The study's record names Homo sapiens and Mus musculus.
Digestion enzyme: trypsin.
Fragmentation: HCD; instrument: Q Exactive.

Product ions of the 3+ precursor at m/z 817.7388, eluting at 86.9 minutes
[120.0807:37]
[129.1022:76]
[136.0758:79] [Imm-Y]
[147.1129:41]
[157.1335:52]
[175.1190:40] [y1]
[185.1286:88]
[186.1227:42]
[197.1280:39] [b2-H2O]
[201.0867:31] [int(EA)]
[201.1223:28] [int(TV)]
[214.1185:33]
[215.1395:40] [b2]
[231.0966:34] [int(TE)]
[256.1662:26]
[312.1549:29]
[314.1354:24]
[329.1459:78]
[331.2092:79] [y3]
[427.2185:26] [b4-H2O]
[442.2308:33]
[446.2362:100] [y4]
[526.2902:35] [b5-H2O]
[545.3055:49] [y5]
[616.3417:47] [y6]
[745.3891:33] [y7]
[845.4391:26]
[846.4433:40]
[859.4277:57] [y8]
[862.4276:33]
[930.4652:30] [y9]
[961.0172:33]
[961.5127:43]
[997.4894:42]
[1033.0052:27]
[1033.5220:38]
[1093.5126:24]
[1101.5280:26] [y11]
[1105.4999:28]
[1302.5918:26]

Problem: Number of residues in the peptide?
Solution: Residues: 23.

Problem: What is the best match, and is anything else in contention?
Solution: LTETVVTEYLNSGNANEAVN[Deamidated]GVR
Est. probability: 0.99

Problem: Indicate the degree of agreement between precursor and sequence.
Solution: The deviation from the calculated m/z of 817.7381 is +0.8 ppm.

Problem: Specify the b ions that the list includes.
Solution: b2.

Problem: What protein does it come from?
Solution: Eukaryotic translation initiation factor 4 gamma 2 (EIF4G2, P78344, Homo sapiens), residues 547 to 569.

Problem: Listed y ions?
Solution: y1, y3, y4, y5, y6, y7, y8, y9 and y11.